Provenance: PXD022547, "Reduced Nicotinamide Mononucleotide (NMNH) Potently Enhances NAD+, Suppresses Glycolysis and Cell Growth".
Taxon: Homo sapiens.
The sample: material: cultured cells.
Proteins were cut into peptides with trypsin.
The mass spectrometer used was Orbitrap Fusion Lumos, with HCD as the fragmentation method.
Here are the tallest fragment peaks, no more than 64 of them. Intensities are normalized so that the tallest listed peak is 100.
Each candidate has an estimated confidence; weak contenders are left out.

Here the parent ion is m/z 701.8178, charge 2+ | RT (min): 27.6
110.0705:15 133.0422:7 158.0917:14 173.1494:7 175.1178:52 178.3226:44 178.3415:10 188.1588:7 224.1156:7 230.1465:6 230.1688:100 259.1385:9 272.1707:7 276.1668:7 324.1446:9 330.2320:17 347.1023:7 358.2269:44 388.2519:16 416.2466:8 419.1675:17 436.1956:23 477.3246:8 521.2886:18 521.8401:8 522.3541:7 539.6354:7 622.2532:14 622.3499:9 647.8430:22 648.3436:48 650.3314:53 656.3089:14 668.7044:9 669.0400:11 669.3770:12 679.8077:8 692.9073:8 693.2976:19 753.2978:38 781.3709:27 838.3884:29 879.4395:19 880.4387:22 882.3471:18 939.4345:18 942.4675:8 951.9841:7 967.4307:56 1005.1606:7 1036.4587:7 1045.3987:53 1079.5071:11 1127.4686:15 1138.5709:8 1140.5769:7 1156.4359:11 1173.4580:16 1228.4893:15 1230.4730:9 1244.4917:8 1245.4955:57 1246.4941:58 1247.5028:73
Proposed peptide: [+229.1629]-QYEMGEC[+57.0215]TR (99%)
Formula: C54[13C]4H92N15[15N]O20S2; Monoisotopic mass: 1401.6220 Da; Share of listed intensity explained: 50%; Cleavages seen: 8 of 8; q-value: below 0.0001; Order taken from the database: none
Peak identities: 175.12 is y1 +R | 276.17 is y2 +T | 436.20 is y3 +C[+57.0215] | 622.25 is y5 +GE | 753.30 is y6 +M | 882.35 is y7 +E | 1045.40 is y8 +Y | 358.23 is b1 +[+229.1629]-Q | 521.29 is b2 +Y | 650.33 is b3 +E | 781.37 is b4 +M | 838.39 is b5 +G | 967.43 is b6 +E | 1127.47 is b7 +C[+57.0215] | 158.09 is y1-17 | 259.14 is y2-17 | 419.17 is y3-17 | 330.23 is a1 | 939.43 is a6 | 693.30 is parent-17(2+) | 347.10 is int GEC[+57.0215] | 133.04 is immonium C(cam) | 230.17 is whole tag